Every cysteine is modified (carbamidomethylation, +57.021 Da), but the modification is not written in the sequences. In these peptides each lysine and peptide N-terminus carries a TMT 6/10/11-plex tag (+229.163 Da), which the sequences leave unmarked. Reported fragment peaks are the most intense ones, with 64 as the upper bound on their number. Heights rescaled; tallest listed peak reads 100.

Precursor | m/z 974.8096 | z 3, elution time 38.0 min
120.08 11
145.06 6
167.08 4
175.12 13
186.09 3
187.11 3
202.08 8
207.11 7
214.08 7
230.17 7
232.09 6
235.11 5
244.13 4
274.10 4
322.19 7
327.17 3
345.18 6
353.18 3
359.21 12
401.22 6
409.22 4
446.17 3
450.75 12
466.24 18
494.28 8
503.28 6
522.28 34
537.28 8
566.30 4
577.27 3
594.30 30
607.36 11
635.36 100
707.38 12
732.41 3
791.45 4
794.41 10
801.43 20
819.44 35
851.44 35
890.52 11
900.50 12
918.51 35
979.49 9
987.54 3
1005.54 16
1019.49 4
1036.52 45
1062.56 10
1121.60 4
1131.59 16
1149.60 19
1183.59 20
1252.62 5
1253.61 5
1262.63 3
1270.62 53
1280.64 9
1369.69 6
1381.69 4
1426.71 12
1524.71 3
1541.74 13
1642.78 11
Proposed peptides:
1) EYLPSVSGSMTN[+0.9840]GVSFGQGSLGAGSFR [high]
Chemical formula: C124[13C]4H197N32[15N]O43S
Error: +0.0 ppm
Intensity explained: 92%
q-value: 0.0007
Source protein: TolC family protein (EU348_18935, A0A411DS24)
Residues: 58-84
Measured neutral mass: 2921.407 Da
Order taken from the database: none
Fragment matches: 635.36: b3 | 1270.62: y13 | 1036.52: y11 | 851.44: y9 | 819.44: b5 | 918.51: b6 | 522.28: b2 | 594.30: y6 | 801.43: b5-18 | 1183.59: y12 | 1149.60: b9 | 466.24: y4 | 1131.59: b9-18 | 1005.54: b7 | 175.12: y1 | 1541.74: y16 | 707.38: y7 | 900.50: b6-18 | 1426.71: y15 | 359.21: b1 | 607.36: a3 | 1642.78: y17 | 890.52: a6 | 120.08: imm(F) | 1062.56: b8 | 794.41: y8 | 979.49: y10 | 1280.64: b10 | 537.28: y5 | 494.28: a2 | 214.08: int. SGS-18 | 207.11: int. SF-28 | 230.17: cleaved tag | 322.19: y2 | 1369.69: y14 | 145.06: int. SG | 232.09: int. SGS | 235.11: int. SF | 274.10: int. TN[+0.9840]G | 409.22: y3 | 1381.69: b11 | 1019.49: y11-17 | 791.45: a5 | 244.13: int. VSG | 1121.60: a9 | 732.41: b4 | 186.09: int. GQ | 1262.63: b10-18 | 1524.71: y16-17 | 577.27: y6-17 | 987.54: b7-18 | 187.11: int. SV

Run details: The sample originates from Chryseobacterium sp. P567. Enzyme: trypsin. Instrument: Orbitrap Exploris 480, HCD.